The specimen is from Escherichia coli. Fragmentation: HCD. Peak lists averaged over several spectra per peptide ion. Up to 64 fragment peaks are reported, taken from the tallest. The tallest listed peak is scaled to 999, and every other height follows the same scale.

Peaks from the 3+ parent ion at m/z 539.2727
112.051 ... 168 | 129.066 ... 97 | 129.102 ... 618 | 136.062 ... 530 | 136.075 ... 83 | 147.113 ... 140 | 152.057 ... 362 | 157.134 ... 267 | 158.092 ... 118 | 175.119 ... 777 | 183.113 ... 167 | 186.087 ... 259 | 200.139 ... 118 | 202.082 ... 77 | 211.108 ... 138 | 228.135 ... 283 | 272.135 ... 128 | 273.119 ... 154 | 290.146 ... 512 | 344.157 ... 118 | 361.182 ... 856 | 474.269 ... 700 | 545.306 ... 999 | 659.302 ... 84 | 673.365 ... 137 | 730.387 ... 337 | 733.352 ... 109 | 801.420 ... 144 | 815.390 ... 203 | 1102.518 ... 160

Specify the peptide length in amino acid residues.
16 amino acid residues.

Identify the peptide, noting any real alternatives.
INSAKDDAAGQAIAN(deam)R
Chance of being right: 99%

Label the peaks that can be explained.
175.119 y1 | 290.146 y2 | 361.182 y3 | 474.269 y4 | 545.306 y5 | 673.365 y6 | 730.387 y7 | 801.420 y8 | 1102.518 y11 | 228.135 b2 | 815.390 b8 | 158.092 y1-NH3 | 272.135 y2-H2O | 273.119 y2-NH3 | 344.157 y3-NH3 | 211.108 b2-NH3 | 200.139 a2 | 129.066 AG internal | 186.087 GQ internal | 202.082 NS internal